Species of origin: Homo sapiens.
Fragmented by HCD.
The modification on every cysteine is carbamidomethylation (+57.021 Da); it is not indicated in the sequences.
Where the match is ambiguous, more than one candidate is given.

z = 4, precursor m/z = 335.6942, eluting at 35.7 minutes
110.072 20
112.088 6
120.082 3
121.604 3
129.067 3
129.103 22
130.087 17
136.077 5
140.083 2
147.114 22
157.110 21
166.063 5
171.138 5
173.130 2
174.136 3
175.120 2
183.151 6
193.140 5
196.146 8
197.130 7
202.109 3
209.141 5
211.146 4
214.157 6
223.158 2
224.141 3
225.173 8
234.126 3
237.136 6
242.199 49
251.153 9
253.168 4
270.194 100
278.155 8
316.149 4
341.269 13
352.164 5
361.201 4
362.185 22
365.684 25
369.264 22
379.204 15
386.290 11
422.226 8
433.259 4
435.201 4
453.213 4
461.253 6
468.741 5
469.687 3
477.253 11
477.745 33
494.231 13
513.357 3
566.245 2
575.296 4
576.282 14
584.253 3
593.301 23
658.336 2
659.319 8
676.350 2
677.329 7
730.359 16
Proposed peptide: RLVQIHVDTMK
P(correct): 0.99
Chemical formula: C58H102N18O16S
Intensity explained: 68%
Source protein: Deoxynucleoside triphosphate triphosphohydrolase SAMHD1 (SAMHD1, Q9Y3Z3)
Location: 106-116
Protein's organism: Homo sapiens
Precursor neutral mass: 1338.748 Da
Order not shown by the fragments: R1-L2
What each peak is: b2 at 270.19 | a2 at 242.20 | y8-NH3++ at 477.75 | y6++ at 365.68 | y5 at 593.30 | b3 at 369.26 | y1 at 147.11 | y1-H2O at 129.10 | imm(H) at 110.07 | y1-NH3 at 130.09 | y6 at 730.36 | y3 at 379.20 | a3 at 341.27 | y4 at 494.23 | y8-H2O++ at 477.25 | int. IH at 251.15 | y2 at 278.16 | y7++ at 422.23 | imm(R-NH3) at 112.09 | int. HV at 237.14 | int. HVD at 352.16 | int. HV-CO at 209.14 | b2-NH3 at 253.17 | y5-H2O at 575.30 | int. HVDT at 453.21 | int. IH-CO at 223.16